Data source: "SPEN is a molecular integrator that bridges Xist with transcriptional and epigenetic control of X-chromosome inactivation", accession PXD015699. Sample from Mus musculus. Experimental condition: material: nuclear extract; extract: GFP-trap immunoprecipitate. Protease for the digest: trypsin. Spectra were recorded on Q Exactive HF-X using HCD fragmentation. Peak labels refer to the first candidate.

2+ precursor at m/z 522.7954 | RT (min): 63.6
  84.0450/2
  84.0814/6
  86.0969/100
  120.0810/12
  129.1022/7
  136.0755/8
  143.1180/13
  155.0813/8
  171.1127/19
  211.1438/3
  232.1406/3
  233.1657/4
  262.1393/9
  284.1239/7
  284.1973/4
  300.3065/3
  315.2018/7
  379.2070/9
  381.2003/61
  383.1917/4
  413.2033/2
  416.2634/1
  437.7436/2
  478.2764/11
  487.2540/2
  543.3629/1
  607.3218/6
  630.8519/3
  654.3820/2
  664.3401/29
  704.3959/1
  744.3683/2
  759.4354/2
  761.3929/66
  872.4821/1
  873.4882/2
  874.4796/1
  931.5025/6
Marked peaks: 232.1406 -> y(2) +GR | 379.2070 -> y(3) +F | 478.2764 -> y(4) +V | 607.3218 -> y(5) +E | 664.3401 -> y(6) +G | 761.3929 -> y(7) +P | 381.2003 -> y(7)++ | 874.4796 -> y(8) +L | 437.7436 -> y(8)++ | 931.5025 -> y(9) +G | 171.1127 -> b(2) +LG | 284.1973 -> b(3) +L | 744.3683 -> y(7)-NH3 | 143.1180 -> a(2) | 155.0813 -> internal PG | 211.1438 -> internal LP | 284.1239 -> internal PGE | 383.1917 -> internal PGEV | 84.0450 -> imm. E-H2O | 86.0969 -> imm. L/I | 120.0810 -> imm. F
Sequence: LGLPGEVFGR (prob. 99%)
Chemical formula: C48H77N13O13
Intensity explained: 85%
Cleavages seen: 8 of 9
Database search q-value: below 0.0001
Protein match: Zinc finger protein ZIC 2 (Zic2, Q62520)
Position in protein: 182-191
Residues whose order the peaks leave open: G9-R10